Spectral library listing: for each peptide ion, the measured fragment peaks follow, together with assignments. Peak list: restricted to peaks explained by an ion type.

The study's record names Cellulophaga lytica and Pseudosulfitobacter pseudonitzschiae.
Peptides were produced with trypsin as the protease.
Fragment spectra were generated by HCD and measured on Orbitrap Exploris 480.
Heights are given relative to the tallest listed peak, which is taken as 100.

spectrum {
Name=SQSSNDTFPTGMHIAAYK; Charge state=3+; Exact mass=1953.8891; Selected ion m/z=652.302
[110.071,9] [immonium H]
[120.081,27] [immonium F]
[129.102,19] [y1-H2O]
[147.113,10] [y1]
[199.071,9] [b2-NH3]
[216.098,54] [b2]
[303.132,9] [b3]
[310.176,9] [y2]
[404.142,9] [internal SSND]
[452.251,11] [y4]
[544.782,46] [y10++]
[618.318,10] [y11++]
[637.315,16] [internal PTGMHI]
[702.396,9] [y6]
[890.455,17] [y8]
[991.504,15] [y9]
[1088.557,100] [y10]
[1235.626,15] [y11]
}
P(correct): 90%

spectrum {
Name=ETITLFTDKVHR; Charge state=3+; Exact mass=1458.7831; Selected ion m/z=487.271
[102.056,9] [a1]
[120.081,17] [immonium F]
[175.119,25] [y1]
[187.144,55] [internal TI-CO]
[203.103,10] [a2]
[213.087,12] [b2-H2O]
[215.140,29] [internal TI]
[312.179,11] [y2]
[378.212,23] [y6++]
[411.248,13] [y3]
[427.218,14] [b4-H2O]
[442.741,11] [y7-H2O++]
[451.746,79] [y7++]
[508.289,47] [y8++]
[539.344,16] [y4]
[549.802,11] [y9-H2O++]
[558.812,100] [y9++]
[615.354,23] [y10++]
[654.366,19] [y5]
[755.417,43] [y6]
[902.485,49] [y7]
}
P(correct): 99%

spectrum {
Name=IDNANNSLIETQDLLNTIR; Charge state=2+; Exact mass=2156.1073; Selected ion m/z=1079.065
[175.119,13] [y1]
[343.160,10] [b3]
[389.251,9] [y3]
[414.200,10] [b4]
[503.295,24] [y4]
[528.244,8] [b5]
[616.377,17] [y5]
[625.254,9] [b6-NH3]
[642.290,6] [b6]
[711.315,6] [b7-H2O]
[712.295,16] [b7-NH3]
[729.314,8] [b7]
[729.465,17] [y6]
[825.375,16] [b8-NH3]
[842.407,7] [b8]
[844.496,20] [y7]
[938.467,6] [b9-NH3]
[955.500,6] [b9]
[972.553,21] [y8]
[1073.596,47] [y9]
[1184.638,12] [y10-H2O]
[1202.639,100] [y10]
[1315.722,77] [y11]
[1428.812,30] [y12]
[1515.847,20] [y13]
[1629.886,13] [y14]
[1743.921,10] [y15]
}
P(correct): 99%

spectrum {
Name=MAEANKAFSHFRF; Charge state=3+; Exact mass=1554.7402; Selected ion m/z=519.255
[104.053,78] [immonium M]
[110.071,39] [immonium H]
[120.081,45] [immonium F]
[175.090,61] [a2]
[203.085,29] [b2]
[612.818,39] [y10++]
[668.333,25] [y11-H2O++]
[677.337,50] [y11++]
[693.349,39] [y5]
[712.858,100] [y12++]
[840.414,59] [y6]
[911.454,65] [y7]
}
P(correct): 99%

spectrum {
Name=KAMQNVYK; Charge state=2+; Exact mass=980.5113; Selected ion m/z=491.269
[104.053,16] [immonium M]
[129.102,100] [y1-H2O]
[130.086,31] [y1-NH3]
[136.076,56] [immonium Y]
[147.113,62] [y1]
[310.176,34] [y2]
[482.755,25] [prec-NH3++]
[672.346,9] [b6]
[782.382,14] [y6]
[853.425,27] [y7]
}
P(correct): 90%